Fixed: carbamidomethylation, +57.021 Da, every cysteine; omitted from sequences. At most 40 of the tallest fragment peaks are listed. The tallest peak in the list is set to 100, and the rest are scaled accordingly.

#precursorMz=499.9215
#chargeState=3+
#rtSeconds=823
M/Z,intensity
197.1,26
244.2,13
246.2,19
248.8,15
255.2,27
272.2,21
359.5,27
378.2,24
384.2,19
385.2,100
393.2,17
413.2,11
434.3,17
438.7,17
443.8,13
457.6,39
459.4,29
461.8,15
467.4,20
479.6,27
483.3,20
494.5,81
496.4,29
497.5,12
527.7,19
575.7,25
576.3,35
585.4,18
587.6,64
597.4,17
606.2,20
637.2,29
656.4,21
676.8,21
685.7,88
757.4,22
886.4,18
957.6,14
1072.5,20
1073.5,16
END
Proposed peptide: KPVTEAQ[Deamidated]SCHLAR
Confidence: probable, 90%
Lower-ranked matches: n/a
Modified residues: deamidation on Q7
Molecular formula: C62H104N20O21S
Monoisotopic mass: 1496.7406 Da
Intensity explained: 35%
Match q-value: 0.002
Taxon: Mus musculus
Neutral mass: 1496.743 Da
Residues the ladder does not order: E5-Q7, H10-L11, A12-R13
Peak assignments: y(2) +AR (246.2), y(4) +HL (496.4), y(5) +C (656.4), y(9) (1072.5), y(10)^2 +T (587.6), y(11)^2 +V (637.2), y(12)^2 +P (685.7), y(12)^3 (457.6), b(7)^2 (378.2), y(4)^2 or y(6)^3 (248.8), y(4) iso1 (497.5), y(9) iso1 (1073.5)

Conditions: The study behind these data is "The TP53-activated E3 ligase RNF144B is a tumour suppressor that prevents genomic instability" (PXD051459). Organism of origin: Mus musculus. Experimental condition: material: oncogene-expressing (E1A, HRas G12V) mouse embryonic fibroblasts; genotype: Rnf144b knockdown (shRNA); medium: DMEM with 10% FBS. Digestion: trypsin. Fragmentation was carried out by HCD, with Orbitrap Eclipse as the instrument. MS2 resolution: low (0.5 m/z tolerance).